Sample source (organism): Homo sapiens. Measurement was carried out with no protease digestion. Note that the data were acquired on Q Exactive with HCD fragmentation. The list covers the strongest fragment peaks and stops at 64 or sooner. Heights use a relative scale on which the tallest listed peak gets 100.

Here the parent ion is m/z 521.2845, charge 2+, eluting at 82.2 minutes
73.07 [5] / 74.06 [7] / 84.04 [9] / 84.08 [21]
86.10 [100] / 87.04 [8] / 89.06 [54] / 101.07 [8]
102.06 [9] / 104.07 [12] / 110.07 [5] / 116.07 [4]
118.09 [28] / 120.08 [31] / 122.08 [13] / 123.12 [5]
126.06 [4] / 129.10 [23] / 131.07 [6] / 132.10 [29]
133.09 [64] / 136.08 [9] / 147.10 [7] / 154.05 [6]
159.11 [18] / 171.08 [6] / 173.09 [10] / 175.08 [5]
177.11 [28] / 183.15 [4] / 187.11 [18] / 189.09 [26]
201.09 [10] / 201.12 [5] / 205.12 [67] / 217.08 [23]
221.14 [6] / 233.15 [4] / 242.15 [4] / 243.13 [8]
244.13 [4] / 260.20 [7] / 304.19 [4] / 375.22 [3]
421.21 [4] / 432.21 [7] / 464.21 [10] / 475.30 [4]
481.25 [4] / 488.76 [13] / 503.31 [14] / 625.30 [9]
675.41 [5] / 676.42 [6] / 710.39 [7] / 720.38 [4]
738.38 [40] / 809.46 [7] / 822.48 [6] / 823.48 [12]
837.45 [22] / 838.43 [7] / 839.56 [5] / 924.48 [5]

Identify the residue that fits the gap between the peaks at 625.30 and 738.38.
The gap equals 113.08 and corresponds to leucine or isoleucine (L/I), which has a residue mass of 113.08.

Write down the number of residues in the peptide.
Residue count: 9.

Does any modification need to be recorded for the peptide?
Nope.

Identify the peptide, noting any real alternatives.
KEYFGIVSV, near certain, 99%

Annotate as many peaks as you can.
84.04 E-H2O immonium | 84.08 K-NH3 immonium | 86.10 L/I immonium | 102.06 E immonium | 118.09 y1 | 120.08 F immonium | 136.08 Y immonium | 187.11 y2-H2O | 205.12 y2 | 304.19 y3 | 421.21 b3 | 481.25 int YFGI | 625.30 b5 | 710.39 a6 | 738.38 b6 | 809.46 a7 | 837.45 b7 | 924.48 b8

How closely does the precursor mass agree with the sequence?
The error is +0.2 ppm relative to the theoretical m/z of 521.2844.

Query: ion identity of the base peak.
m/z 86.10 represents L/I immonium, namely the immonium ion of leucine or isoleucine.

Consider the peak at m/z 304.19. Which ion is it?
m/z 304.19 is due to y3, that is, the last 3 residues (VSV), charge 1+.